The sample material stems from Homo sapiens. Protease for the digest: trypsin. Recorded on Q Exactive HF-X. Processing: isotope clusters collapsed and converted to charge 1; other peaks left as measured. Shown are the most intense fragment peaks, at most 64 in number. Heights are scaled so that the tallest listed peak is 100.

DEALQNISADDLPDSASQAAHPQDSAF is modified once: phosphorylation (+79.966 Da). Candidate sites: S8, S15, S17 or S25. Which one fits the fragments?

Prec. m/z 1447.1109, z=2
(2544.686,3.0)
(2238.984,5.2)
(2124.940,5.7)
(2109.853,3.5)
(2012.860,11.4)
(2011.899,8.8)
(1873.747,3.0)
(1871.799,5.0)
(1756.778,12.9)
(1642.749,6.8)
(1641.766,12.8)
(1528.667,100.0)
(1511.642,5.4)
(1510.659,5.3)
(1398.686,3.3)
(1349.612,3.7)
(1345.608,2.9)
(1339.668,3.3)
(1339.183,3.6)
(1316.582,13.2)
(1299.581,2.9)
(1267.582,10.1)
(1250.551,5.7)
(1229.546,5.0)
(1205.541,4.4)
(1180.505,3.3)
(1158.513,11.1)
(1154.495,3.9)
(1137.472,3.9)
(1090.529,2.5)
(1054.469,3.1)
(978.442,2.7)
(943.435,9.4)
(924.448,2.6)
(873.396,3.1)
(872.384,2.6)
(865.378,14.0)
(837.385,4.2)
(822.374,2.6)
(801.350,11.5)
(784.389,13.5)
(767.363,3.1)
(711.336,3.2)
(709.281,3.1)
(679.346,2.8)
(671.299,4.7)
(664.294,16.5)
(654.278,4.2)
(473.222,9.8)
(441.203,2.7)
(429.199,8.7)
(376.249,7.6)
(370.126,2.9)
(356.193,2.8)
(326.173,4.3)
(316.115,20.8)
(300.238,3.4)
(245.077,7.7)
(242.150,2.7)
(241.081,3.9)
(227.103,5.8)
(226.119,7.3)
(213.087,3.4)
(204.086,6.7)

Take y15 at 1528.667, y16 at 1641.766 and y17 at 1756.778: this evidence fits S8 and not S15. Take y15 at 1528.667, y16 at 1641.766 and y17 at 1756.778: this evidence fits S8 and not S17. What is seen for y6 at 664.294, y15 at 1528.667 and y17 at 1756.778 fits S8 and does not fit S25. Answer: S8 (DEALQNIS[+79.9663]ADDLPDSASQAAHPQDSAF).

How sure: 99%
Marked peaks: 213.087 (int PD), 226.119 (int PQ), 242.150 (int LQ), 245.077 (b2), 316.115 (b3), 326.173 (int DLP), 356.193 (int LQN), 429.199 (b4), 654.278 (b6-NH3), 664.294 (y6), 671.299 (b6), 767.363 (b7-NH3), 784.389 (b7), 801.350 (y7), 872.384 (y8), 924.448 (b9-H3PO4), 943.435 (y9), 1054.469 (y10-NH3), 1154.495 (b11-H3PO4), 1158.513 (y11), 1229.546 (y12), 1267.582 (b12-H3PO4), 1299.581 (y13-NH3), 1316.582 (y13), 1510.659 (y15-H2O), 1511.642 (y15-NH3), 1528.667 (y15), 1641.766 (y16), 1756.778 (y17), 1871.799 (y18), 2011.899 (y20-H3PO4), 2109.853 (y20), 2124.940 (y21-H3PO4), 2238.984 (y22-H3PO4)